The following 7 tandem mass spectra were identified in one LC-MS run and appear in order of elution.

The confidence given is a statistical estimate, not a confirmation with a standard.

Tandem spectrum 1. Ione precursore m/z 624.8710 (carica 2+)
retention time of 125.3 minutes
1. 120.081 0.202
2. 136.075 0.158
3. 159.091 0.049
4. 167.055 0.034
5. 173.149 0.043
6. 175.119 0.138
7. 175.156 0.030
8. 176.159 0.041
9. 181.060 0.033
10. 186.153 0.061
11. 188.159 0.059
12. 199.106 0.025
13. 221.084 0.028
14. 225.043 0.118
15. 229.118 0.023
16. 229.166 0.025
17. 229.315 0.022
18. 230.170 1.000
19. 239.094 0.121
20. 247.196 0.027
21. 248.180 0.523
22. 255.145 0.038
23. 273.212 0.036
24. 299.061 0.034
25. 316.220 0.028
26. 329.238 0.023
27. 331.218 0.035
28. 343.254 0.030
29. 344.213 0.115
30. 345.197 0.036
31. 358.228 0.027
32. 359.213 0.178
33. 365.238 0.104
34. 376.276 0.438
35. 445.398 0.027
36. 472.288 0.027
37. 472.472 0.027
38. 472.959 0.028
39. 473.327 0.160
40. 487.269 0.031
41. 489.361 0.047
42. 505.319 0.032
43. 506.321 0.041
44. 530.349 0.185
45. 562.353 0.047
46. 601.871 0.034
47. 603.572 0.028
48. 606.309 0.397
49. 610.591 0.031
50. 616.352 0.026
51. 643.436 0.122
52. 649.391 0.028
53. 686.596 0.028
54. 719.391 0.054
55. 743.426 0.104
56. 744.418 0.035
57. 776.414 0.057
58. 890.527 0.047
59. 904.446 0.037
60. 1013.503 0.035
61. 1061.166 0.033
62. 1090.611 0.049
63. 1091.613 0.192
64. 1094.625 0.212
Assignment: [TMT6plex]-NFDIGPK[TMT6plex]
Conf.: 90%
Chemical formula: C52[13C]8H95N11[15N]2O15; Precursor error: -0.4 ppm; Matched intensity: 46%; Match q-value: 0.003; Order not fixed by the main ion series: F2-D3
Annotation:
y_1: 376.276
y_2: 473.327
y_3: 530.349
y_4: 643.436
b_1: 344.213
b_3: 606.309
b_4: 719.391
b_5: 776.414
a_1: 316.220
precursor-NH3^2+: 616.352
imm. F: 120.081
intact tag: 230.170

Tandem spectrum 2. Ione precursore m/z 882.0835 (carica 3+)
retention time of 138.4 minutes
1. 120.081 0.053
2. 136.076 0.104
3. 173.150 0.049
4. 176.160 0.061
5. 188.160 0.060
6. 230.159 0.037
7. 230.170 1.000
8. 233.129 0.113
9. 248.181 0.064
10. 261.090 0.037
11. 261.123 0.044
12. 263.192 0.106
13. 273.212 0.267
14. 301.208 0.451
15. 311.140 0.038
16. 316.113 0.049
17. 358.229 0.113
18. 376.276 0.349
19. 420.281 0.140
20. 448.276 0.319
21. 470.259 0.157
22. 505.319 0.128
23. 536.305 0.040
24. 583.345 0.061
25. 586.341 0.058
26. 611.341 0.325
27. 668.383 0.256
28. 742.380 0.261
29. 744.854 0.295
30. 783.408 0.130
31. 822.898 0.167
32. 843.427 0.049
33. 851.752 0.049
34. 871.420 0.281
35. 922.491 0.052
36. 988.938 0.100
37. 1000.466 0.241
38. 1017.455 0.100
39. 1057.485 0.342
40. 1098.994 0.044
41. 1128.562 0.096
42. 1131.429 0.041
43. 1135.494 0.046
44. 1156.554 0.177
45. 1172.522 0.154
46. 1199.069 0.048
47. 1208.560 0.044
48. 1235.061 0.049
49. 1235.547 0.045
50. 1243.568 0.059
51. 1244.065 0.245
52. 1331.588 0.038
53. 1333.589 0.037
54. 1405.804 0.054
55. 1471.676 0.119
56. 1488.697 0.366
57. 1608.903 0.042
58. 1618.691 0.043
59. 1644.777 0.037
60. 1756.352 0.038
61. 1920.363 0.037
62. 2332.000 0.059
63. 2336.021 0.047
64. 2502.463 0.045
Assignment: [TMT6plex]-AFYMEEGVPYC[Carbamidomethyl]ERDYEK[TMT6plex]
Conf.: 99%
Chemical formula: C113[13C]8H176N24[15N]2O36S2; Precursor error: -3.9 ppm; Matched intensity: 81%; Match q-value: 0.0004; Order not fixed by the main ion series: P9-E12
Annotation:
y_1: 376.276
y_2: 505.319
y_3: 668.383
y_4: 783.408
y_5^2+: 470.259
y_9: 1488.697
y_9^2+: 744.854
y_11: 1644.777
y_11^2+: 822.898
y_14^2+: 1017.455
y_15^2+: 1098.994
y_16^2+: 1172.522
b_1: 301.208
b_2: 448.276
b_3: 611.341
b_4: 742.380
b_5: 871.420
b_6: 1000.466
b_7: 1057.485
b_8: 1156.554
b_14^2+: 988.938
y_5-NH3: 922.491
y_9-NH3: 1471.676
a_1: 273.212
a_2: 420.281
a_3: 583.345
a_5: 843.427
a_8: 1128.562
int. PY-CO: 233.129
int. ME: 261.090
int. PY: 261.123
int. FY: 311.140
int. EEG: 316.113
imm. F: 120.081
imm. Y: 136.076
intact tag: 230.170

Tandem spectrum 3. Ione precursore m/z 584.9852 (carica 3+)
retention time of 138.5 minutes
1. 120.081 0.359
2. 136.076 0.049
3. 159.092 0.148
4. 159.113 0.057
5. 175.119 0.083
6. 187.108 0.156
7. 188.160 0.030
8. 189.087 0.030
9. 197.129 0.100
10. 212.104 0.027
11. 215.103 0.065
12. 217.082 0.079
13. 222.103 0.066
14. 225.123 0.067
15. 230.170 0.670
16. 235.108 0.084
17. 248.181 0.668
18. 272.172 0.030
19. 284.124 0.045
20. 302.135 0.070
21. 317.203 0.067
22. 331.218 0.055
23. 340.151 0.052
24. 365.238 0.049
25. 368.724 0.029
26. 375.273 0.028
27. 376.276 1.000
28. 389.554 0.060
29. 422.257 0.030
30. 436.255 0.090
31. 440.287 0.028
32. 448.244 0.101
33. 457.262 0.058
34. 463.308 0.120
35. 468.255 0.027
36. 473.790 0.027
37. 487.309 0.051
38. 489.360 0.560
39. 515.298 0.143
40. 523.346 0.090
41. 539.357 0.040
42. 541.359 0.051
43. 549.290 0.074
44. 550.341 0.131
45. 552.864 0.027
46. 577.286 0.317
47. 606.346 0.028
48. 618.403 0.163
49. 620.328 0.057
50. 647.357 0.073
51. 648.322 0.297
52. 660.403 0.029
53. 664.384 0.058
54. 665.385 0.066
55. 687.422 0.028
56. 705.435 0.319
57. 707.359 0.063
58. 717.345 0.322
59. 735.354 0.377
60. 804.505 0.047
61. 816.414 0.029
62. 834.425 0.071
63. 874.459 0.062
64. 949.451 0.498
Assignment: [TMT6plex]-SMEASVDVSELK[TMT6plex]
Conf.: 99%
Chemical formula: C69[13C]8H131N15[15N]2O26S; Precursor error: -2.5 ppm; Matched intensity: 63%; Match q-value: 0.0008; Order not fixed by the main ion series: none
Annotation:
y_1: 376.276
y_2: 489.360
y_3: 618.403
y_4: 705.435
y_5: 804.505
b_1: 317.203
b_2: 448.244
b_3: 577.286
b_4: 648.322
b_5: 735.354
b_6: 834.425
b_7: 949.451
y_4-H2O: 687.422
b_5-H2O: 717.345
b_6-H2O: 816.414
a_3: 549.290
a_4: 620.328
a_5: 707.359
int. SV-CO: 159.113
int. SV: 187.108
int. SE-CO: 189.087
int. VD: 215.103
int. SE: 217.082
int. SVD-H2O: 284.124
int. SVD: 302.135
intact tag: 230.170

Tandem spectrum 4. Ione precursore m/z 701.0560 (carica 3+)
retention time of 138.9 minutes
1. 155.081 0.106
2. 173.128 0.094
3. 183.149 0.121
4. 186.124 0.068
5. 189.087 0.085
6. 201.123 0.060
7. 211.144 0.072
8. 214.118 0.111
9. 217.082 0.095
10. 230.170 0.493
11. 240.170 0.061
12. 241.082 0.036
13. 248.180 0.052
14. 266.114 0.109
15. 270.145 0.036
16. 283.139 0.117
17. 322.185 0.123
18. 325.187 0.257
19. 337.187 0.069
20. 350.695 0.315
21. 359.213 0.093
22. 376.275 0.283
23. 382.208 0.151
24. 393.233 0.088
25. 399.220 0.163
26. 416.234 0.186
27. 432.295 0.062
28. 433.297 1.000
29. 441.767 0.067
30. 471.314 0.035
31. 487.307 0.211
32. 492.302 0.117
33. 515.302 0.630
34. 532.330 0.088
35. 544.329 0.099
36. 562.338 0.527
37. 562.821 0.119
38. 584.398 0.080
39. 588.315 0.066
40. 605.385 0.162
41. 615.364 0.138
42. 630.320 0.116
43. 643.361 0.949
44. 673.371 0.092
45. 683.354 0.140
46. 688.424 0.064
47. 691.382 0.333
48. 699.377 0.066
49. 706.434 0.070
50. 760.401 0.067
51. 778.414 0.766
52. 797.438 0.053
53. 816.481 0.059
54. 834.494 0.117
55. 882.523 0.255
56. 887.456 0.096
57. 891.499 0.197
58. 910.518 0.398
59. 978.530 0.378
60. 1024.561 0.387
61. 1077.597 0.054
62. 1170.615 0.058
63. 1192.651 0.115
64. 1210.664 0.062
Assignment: [TMT6plex]-EGVQGPLNVSLSEEGK[TMT6plex]
Conf.: 99%
Chemical formula: C85[13C]8H155N21[15N]2O31; Precursor error: -0.3 ppm; Matched intensity: 79%; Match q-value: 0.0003; Order not fixed by the main ion series: G5-P6
Annotation:
y_1: 376.275
y_2: 433.297
y_3: 562.338
y_4: 691.382
y_5: 778.414
y_6: 891.499
y_7: 978.530
y_8: 1077.597
b_1: 359.213
b_2: 416.234
b_3: 515.302
b_4: 643.361
b_6: 797.438
b_7: 910.518
b_8: 1024.561
b_10: 1210.664
y_3-H2O: 544.329
y_4-H2O: 673.371
y_4-H2O^2+: 337.187
y_5-H2O: 760.401
b_5-NH3: 683.354
b_10-H2O: 1192.651
a_3: 487.307
a_4: 615.364
a_7: 882.523
int. GP: 155.081
int. SL-CO: 173.128
int. PL-CO: 183.149
int. NV-CO: 186.124
int. SE-CO: 189.087
int. SL: 201.123
int. PL: 211.144
int. NV: 214.118
int. SE: 217.082
int. QGP: 283.139
int. PLN: 325.187
int. VQGP: 382.208
intact tag: 230.170

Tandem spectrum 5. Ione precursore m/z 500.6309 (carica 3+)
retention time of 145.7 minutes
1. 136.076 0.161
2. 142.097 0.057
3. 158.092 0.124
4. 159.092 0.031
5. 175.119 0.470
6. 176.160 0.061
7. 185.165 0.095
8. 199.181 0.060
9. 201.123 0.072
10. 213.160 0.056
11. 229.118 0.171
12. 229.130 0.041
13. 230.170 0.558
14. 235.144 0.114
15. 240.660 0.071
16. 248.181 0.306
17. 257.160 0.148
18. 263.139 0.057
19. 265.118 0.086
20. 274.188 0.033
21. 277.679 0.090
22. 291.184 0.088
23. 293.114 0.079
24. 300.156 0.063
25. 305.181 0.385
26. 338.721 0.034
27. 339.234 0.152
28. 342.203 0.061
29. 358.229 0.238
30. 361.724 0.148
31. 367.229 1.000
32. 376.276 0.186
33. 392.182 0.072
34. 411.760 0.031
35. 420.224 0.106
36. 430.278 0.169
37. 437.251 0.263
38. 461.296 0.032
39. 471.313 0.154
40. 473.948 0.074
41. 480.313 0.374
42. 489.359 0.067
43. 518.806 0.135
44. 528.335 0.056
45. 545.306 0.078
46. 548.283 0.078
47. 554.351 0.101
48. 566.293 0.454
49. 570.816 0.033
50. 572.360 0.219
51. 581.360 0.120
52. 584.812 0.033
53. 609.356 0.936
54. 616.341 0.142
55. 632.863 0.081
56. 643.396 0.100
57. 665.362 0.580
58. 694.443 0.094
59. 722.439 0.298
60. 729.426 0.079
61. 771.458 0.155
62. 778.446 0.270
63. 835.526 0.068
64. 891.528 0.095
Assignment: [TMT6plex]-HLELLVEYVR
Conf.: 99%
Chemical formula: C67[13C]4H115N16[15N]O18; Precursor error: -0.1 ppm; Matched intensity: 72%; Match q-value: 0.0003; Order not fixed by the main ion series: none
Annotation:
y_1: 175.119
y_2: 274.188
y_3: 437.251
y_4: 566.293
y_5: 665.362
y_6: 778.446
y_7: 891.528
b_1: 367.229
b_2: 480.313
b_2^2+: 240.660
b_3: 609.356
b_3^2+: 305.181
b_4: 722.439
b_4^2+: 361.724
b_5: 835.526
y_1-NH3: 158.092
y_2-NH3: 257.160
y_3-NH3: 420.224
y_4-H2O: 548.283
a_1: 339.234
a_3: 581.360
a_4: 694.443
int. LV-CO: 185.165
int. VE-CO: 201.123
int. LV: 213.160
int. VE: 229.118
int. YV-CO: 235.144
int. YV: 263.139
int. EY-CO: 265.118
int. EY: 293.114
int. LVE: 342.203
int. VEY: 392.182
imm. Y: 136.076
intact tag: 230.170

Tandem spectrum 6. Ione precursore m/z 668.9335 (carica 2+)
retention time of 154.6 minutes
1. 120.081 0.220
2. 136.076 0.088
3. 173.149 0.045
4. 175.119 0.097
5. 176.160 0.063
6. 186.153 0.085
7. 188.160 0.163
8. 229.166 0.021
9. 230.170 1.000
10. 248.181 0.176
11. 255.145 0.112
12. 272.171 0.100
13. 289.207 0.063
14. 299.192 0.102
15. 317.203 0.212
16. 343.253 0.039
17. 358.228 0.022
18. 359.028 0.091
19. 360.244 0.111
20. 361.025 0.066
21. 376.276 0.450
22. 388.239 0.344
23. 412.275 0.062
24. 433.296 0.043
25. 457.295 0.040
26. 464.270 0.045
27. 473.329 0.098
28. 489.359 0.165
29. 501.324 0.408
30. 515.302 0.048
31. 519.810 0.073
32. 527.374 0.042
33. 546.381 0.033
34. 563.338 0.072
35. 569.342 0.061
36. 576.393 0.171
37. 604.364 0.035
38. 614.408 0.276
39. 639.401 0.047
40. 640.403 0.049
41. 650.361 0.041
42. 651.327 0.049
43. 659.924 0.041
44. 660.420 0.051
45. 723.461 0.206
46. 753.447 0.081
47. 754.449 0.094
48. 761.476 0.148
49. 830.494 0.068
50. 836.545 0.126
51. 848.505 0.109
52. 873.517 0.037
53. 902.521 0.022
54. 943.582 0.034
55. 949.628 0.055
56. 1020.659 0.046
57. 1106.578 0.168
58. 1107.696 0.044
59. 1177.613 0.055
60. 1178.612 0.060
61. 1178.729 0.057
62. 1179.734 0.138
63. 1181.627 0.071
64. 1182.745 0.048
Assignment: [TMT6plex]-SAIIFSIK[TMT6plex]
Conf.: 90%
Chemical formula: C58[13C]8H111N11[15N]2O15; Precursor error: -0.5 ppm; Matched intensity: 60%; Order not fixed by the main ion series: none
Annotation:
y_1: 376.276
y_2: 489.359
y_3: 576.393
y_4: 723.461
y_5: 836.545
y_6: 949.628
y_7: 1020.659
b_1: 317.203
b_2: 388.239
b_3: 501.324
b_4: 614.408
b_5: 761.476
b_6: 848.505
b_6-H2O: 830.494
b_7-H2O: 943.582
a_1: 289.207
a_2: 360.244
a_3: 473.329
precursor-H2O^2+: 659.924
precursor-NH3^2+: 660.420
imm. F: 120.081
intact tag: 230.170

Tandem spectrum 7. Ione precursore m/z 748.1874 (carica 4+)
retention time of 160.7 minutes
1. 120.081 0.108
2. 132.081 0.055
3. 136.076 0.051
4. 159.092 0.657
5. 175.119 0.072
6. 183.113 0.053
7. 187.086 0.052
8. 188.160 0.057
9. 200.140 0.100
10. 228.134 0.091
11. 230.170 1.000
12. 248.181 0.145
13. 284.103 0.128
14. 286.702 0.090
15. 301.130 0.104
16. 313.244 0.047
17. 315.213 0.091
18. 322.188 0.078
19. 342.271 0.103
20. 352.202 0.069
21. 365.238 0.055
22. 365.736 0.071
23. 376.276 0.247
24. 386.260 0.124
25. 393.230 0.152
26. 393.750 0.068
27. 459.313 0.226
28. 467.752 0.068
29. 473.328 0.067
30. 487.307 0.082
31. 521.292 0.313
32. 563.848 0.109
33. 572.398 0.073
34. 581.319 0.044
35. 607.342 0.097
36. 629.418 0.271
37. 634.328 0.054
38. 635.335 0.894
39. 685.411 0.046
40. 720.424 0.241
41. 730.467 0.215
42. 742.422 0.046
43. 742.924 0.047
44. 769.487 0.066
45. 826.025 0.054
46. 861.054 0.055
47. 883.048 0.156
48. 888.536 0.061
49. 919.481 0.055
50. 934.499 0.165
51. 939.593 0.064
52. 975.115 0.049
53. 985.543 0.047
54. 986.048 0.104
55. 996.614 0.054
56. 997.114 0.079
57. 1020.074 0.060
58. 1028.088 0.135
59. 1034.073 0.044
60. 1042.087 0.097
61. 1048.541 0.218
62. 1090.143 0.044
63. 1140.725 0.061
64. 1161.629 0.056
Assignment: [TMT6plex]-YQNIWNINLQLRPSLITGIM[Oxidation]K[TMT6plex]
Conf.: 90%
Chemical formula: C131[13C]8H227N33[15N]2O35S; Precursor error: +7.2 ppm; Matched intensity: 59%; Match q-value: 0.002; Order not fixed by the main ion series: I4-W5, N8-S14, I16-M20
Annotation:
y_1: 376.276
b_1: 393.230
b_2: 521.292
b_3: 635.335
b_5: 934.499
b_6: 1048.541
b_7: 1161.629
b_14^2+: 985.543
b_15^2+: 1042.087
y_2-CH4SO: 459.313
y_3-CH4SO: 572.398
y_4-CH4SO: 629.418
y_5-CH4SO: 730.467
y_9-CH4SO: 1140.725
a_1: 365.238
a_3: 607.342
imm. Y: 136.076
imm. W: 159.092
intact tag: 230.170
b_14^2+ iso1: 986.048

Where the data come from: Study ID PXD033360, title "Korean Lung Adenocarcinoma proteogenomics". Sample origin: Homo sapiens. Experimental condition: material: lung tissue; clinical group: never-smoker lung adenocarcinoma without EGFR or ALK alteration; extract: tryptic peptides, high-pH reversed-phase fraction, global proteome; fraction: 6. The digesting enzyme was trypsin. These are HCD spectra acquired on Q Exactive.